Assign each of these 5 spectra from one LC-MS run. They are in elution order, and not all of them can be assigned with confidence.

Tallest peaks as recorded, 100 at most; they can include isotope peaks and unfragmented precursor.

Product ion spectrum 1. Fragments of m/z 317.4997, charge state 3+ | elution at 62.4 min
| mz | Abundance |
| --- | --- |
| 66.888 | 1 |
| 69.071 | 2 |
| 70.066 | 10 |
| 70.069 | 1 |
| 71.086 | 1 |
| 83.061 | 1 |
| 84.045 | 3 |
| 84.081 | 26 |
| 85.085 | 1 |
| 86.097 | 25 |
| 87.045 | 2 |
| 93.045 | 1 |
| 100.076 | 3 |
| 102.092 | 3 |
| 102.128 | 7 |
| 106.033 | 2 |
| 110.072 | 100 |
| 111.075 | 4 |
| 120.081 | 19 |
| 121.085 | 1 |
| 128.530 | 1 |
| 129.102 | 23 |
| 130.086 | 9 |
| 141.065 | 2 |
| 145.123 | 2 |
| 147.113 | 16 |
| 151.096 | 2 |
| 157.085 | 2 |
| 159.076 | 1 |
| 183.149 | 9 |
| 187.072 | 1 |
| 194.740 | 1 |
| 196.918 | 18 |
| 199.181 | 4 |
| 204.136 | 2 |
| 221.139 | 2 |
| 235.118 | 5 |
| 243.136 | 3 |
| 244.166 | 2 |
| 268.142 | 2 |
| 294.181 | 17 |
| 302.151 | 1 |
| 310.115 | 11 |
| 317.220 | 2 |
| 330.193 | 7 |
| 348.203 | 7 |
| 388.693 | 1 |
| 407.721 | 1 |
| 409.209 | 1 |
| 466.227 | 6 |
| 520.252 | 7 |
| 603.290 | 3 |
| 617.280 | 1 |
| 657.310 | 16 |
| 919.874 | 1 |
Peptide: HPIHGDFK
How sure: secure, 99%
PTMs: none | Calculated monoisotopic mass: 949.4770 Da | Order taken from the database: H1-P2
Marked peaks:
  147.113 y1
  294.181 y2
  409.209 y3
  466.227 y4
  603.290 y5
  302.151 y5^2+
  235.118 b2
  348.203 b3
  243.136 b4^2+
  657.310 b6
  129.102 y1-H2O
  130.086 y1-NH3
  330.193 b3-H2O
  310.115 int HGD
  520.252 int PIHGD
  70.066 immonium P
  84.081 immonium K-NH3
  86.097 immonium L/I
  110.072 immonium H
  120.081 immonium F
  85.085 immonium K-NH3 isotope
  111.075 immonium H isotope
  121.085 immonium F isotope

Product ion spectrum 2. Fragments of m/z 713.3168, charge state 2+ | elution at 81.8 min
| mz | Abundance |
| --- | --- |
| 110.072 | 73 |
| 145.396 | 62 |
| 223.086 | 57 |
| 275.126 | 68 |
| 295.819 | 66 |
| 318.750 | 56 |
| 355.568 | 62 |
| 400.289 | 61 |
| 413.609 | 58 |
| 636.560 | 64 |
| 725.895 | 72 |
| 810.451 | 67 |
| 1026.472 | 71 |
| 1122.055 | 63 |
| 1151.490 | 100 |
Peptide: HHAYQC(+57.02)VMSHR
How sure: uncertain, 60%
Marked peaks:
  1151.490 y9
  275.126 b2
  110.072 immonium H

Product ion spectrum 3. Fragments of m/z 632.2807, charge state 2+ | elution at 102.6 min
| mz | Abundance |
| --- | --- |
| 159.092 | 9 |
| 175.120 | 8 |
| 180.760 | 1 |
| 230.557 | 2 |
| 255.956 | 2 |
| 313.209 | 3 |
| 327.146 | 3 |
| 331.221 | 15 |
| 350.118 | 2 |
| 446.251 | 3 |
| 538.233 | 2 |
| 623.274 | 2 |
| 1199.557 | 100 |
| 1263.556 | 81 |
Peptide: GTWM(+15.99)NPDDRR
How sure: probable, 90%
PTMs: oxidation on M4 | Calculated monoisotopic mass: 1262.5462 Da | Order taken from the database: G1-D7
Marked peaks:
  175.120 y1
  331.221 y2
  446.251 y3
  313.209 y2-H2O
  327.146 b3-H2O
  623.274 precursor-H2O^2+
  1263.556 precursor
  159.092 immonium W

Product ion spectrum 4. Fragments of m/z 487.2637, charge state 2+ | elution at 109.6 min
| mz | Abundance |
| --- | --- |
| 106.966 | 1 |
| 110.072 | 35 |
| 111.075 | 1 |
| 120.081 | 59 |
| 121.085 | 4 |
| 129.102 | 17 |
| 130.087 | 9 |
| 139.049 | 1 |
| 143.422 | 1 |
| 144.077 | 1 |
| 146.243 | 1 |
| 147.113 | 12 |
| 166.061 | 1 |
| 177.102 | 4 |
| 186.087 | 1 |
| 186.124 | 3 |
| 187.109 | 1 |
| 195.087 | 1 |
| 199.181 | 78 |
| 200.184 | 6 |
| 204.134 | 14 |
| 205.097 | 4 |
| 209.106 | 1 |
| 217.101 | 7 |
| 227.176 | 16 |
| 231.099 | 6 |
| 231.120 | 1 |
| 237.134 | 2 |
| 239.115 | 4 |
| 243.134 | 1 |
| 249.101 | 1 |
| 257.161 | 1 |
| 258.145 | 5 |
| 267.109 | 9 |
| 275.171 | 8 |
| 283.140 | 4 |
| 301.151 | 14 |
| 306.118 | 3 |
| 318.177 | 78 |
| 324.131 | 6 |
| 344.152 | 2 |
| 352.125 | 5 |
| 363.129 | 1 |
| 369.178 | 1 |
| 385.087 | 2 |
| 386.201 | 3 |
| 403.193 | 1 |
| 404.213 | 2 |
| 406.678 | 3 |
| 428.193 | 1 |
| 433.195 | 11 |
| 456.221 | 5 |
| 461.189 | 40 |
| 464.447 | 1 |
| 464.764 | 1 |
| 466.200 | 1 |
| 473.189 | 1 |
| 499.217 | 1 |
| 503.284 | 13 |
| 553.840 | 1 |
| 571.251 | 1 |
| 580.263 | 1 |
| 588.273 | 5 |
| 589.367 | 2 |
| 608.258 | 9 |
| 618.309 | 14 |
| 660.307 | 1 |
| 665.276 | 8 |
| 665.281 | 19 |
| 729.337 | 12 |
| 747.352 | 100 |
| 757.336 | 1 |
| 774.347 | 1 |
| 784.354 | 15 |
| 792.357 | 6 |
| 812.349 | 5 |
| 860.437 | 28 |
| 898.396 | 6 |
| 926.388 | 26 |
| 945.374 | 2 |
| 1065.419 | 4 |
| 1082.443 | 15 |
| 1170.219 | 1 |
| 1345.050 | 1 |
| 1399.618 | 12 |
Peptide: IIEDVEQK
How sure: secure, 99%
PTMs: none | Calculated monoisotopic mass: 972.5128 Da | Order taken from the database: none
Marked peaks:
  147.113 y1
  275.171 y2
  404.213 y3
  503.284 y4
  618.309 y5
  747.352 y6
  860.437 y7
  227.176 b2
  129.102 y1-H2O
  130.087 y1-NH3
  257.161 y2-H2O
  258.145 y2-NH3
  386.201 y3-H2O
  729.337 y6-H2O
  199.181 a2
  473.189 int EDVE
  200.184 a2 isotope

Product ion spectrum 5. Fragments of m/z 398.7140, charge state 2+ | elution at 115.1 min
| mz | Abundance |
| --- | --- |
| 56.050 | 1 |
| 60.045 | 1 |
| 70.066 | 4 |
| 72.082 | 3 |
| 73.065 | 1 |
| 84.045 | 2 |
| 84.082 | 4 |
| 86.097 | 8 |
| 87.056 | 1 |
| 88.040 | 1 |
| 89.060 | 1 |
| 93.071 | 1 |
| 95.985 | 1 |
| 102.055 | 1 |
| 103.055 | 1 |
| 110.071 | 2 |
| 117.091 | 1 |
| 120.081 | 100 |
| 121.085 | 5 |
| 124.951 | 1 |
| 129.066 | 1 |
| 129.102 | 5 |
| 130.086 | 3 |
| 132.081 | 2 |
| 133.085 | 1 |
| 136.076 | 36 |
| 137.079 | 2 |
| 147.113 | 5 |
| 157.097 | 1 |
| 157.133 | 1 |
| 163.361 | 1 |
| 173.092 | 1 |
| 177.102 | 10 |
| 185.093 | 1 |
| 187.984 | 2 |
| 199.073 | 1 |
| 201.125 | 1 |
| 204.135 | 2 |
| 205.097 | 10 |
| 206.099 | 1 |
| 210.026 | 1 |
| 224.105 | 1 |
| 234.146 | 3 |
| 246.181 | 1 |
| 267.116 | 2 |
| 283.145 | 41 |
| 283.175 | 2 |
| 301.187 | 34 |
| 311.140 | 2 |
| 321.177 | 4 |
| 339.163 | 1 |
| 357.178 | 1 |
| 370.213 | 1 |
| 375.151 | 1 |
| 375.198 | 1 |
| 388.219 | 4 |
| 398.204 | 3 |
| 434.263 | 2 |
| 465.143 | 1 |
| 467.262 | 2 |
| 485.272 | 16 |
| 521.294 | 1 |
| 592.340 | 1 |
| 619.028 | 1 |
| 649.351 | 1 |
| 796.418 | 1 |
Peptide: FGASLSSK
How sure: secure, 99%
PTMs: none | Calculated monoisotopic mass: 795.4127 Da | Order taken from the database: none
Marked peaks:
  147.113 y1
  234.146 y2
  321.177 y3
  434.263 y4
  521.294 y5
  649.351 y7
  205.097 b2
  129.102 y1-H2O
  130.086 y1-NH3
  177.102 a2
  796.418 precursor
  129.066 int GA
  201.125 int SL
  60.045 immonium S
  84.082 immonium K-NH3
  86.097 immonium L/I
  120.081 immonium F
  121.085 immonium F isotope
  206.099 b2 isotope

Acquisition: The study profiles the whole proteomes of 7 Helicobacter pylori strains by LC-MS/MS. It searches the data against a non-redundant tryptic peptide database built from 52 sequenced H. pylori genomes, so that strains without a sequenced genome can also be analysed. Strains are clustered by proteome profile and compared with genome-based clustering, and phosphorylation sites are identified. Recorded for this sample: organism: Helicobacter pylori. Protease for the digest: trypsin.